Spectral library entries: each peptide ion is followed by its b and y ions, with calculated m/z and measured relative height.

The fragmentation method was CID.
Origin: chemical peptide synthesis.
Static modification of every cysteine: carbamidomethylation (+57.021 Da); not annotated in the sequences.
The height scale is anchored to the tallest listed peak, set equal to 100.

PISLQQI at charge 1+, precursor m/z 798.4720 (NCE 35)
260.160	5	y2
298.176	8	b3
388.219	14	y3
411.260	10	b4
501.303	7	y4
539.319	63	b5
588.335	17	y5
667.377	100	b6
701.419	1	y6

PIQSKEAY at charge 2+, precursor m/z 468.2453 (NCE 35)
182.081	17	y1
211.144	39	b2
253.118	6	y2
339.203	23	b3
342.190	2	b6++
363.177	6	y6++
377.708	21	b7++
382.161	1	y3
419.719	5	y7++
426.235	4	b4
510.256	6	y4
554.330	5	b5
597.288	40	y5
683.372	6	b6
725.346	100	y6
754.409	23	b7
838.430	12	y7

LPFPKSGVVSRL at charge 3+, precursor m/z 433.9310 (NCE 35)
211.144	9	b2
237.655	2	y4++
358.213	7	b3
359.216	2	y7++
364.211	16	b7++
375.235	9	y3
413.745	7	b8++
423.264	2	y8++
463.279	5	b9++
471.790	42	y9++
474.303	14	y4
545.324	100	y10++
583.360	2	b5
584.846	9	b11++
593.851	53	y11++